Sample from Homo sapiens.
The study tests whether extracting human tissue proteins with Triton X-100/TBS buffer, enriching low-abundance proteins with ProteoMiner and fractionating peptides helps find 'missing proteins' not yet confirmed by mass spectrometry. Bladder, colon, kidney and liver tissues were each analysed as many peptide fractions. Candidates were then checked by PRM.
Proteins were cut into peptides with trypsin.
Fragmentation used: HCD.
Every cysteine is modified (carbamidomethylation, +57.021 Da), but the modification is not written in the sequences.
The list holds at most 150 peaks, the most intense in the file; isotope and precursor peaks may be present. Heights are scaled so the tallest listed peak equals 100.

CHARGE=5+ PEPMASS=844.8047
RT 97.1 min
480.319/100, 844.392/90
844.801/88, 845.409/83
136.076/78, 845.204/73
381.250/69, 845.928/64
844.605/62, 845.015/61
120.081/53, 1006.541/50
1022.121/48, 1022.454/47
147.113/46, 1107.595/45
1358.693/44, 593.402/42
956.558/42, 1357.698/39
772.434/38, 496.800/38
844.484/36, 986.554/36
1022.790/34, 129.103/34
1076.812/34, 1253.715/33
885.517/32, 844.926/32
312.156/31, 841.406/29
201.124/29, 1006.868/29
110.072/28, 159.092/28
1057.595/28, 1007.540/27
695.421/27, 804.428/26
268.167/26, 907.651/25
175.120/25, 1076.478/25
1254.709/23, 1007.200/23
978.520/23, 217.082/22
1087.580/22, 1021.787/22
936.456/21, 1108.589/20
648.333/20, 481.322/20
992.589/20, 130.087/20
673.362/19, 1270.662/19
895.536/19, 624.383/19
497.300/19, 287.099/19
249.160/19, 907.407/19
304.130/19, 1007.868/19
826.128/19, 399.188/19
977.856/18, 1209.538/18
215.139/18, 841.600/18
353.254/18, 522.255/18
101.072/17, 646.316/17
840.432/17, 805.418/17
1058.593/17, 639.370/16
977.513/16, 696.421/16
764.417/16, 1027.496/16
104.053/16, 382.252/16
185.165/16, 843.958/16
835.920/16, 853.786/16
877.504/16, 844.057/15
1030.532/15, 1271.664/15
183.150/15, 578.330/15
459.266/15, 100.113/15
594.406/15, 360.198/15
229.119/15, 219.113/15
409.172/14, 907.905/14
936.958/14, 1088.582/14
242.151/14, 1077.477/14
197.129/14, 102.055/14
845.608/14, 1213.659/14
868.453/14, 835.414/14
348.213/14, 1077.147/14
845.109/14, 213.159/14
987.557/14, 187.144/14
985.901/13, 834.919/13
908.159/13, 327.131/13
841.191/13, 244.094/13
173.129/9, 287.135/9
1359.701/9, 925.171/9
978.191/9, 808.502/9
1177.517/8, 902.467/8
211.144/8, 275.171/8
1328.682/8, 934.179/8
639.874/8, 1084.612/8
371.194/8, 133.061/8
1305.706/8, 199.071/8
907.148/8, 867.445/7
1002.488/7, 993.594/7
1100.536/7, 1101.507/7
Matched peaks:
147.11	y1
275.17	y2
624.38	y5
695.42	y6
348.21	y6^2+
808.50	y7
895.54	y8
992.59	y9
496.80	y9^2+
578.33	y10^2+
867.45	y14^2+
978.52	b10
129.10	y1-18
130.09	y1-17
242.15	a3
841.19	parent-18^5+
844.80	parent^5+
287.10	int. NDG
327.13	int. PND
101.07	immonium Q
102.06	immonium E
104.05	immonium M
110.07	immonium H
136.08	immonium Y
497.30	y9^2+ isotope
696.42	y6 isotope
993.59	y9 isotope
Top hit: (ac)-LGGIVLPNDGQCHLENNMYTMSHYYDYPSIAHLVQK
Match confidence: high
Mods: acetylation on the N-terminus | Theoretical neutral mass: 4218.9602 Da | Mass error: +6.4 ppm | Intensity explained: 18% | Bonds covered: 10 of 35 | From protein: Integrin beta-1 (ITGB1, P05556) | Protein's organism: Homo sapiens | Residues the ladder does not order: L1-G10, Q11-S22, H23-D26, H32-V34